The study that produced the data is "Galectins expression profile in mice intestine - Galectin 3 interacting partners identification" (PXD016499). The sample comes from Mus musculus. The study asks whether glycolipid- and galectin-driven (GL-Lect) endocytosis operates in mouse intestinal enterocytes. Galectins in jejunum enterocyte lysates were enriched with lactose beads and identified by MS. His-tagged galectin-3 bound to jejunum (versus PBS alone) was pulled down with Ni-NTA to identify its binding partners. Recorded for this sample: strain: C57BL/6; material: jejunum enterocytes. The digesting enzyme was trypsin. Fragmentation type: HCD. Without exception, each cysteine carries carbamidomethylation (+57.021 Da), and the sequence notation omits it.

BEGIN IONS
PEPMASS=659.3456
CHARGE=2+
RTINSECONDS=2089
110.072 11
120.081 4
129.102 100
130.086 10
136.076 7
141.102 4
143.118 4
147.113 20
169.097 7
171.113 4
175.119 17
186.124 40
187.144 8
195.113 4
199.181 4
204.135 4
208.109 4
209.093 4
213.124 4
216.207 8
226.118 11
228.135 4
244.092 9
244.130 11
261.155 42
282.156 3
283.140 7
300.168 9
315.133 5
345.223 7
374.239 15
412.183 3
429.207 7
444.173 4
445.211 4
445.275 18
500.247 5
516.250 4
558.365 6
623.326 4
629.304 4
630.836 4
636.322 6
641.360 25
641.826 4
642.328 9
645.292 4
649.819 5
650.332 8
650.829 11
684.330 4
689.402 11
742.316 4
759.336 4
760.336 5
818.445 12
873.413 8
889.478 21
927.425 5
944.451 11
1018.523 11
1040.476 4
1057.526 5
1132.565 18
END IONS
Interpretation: GKNEAEMLAINK 99%
PTMs: none | Theoretical neutral mass: 1316.6758 Da | Mass error: +0.6 ppm | Share of listed intensity explained: 71% | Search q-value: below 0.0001 | Protein match: Pyrethroid hydrolase Ces2e (Ces2e, Q8BK48) | Protein positions: 294-305 | Order taken from the database: none
Fragment ions: 147.113 y1 | 261.155 y2 | 374.239 y3 | 445.275 y4 | 558.365 y5 | 689.402 y6 | 818.445 y7 | 889.478 y8 | 1018.523 y9 | 1132.565 y10 | 630.836 y11++ | 186.124 b2 | 300.168 b3 | 429.207 b4 | 500.247 b5 | 760.336 b7 | 873.413 b8 | 944.451 b9 | 1057.526 b10 | 129.102 y1-H2O | 130.086 y1-NH3 | 244.130 y2-NH3 | 169.097 b2-NH3 | 282.156 b3-H2O | 283.140 b3-NH3 | 412.183 b4-NH3 | 742.316 b7-H2O | 927.425 b9-NH3 | 650.332 precursor-H2O++ | 650.829 precursor-NH3++ | 228.135 int. IN | 244.092 int. NE | 444.173 int. NEAE | 445.211 int. AEML